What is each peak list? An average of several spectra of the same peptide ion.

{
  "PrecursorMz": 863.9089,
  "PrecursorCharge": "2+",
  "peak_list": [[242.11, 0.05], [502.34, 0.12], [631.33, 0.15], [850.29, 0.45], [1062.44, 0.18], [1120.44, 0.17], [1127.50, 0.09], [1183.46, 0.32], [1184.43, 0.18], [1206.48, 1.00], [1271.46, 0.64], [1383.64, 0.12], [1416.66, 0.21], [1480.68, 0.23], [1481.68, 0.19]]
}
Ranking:
- FVPISGFEGDNM[+15.9949]IER (fairly confident, 90%)
PTMs: oxidation on M12; Calculated mass: 1725.8032 Da; Bonds covered: 4 of 14; Protein match: Elongation factor 1-alpha (EF1A, Q41803); Order not shown by the fragments: F1-V2, I4-S5, G6-E8, G9-R15
Assigned peaks: 850.29: y7, 1183.46: y10, 1383.64: y12, 1480.68: y13, 1184.43: y10 isotope, 1481.68: y13 isotope

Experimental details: Sample origin: Zea mays. MS2 fragmentation method: HCD. MS2 resolution: low (0.5 m/z tolerance).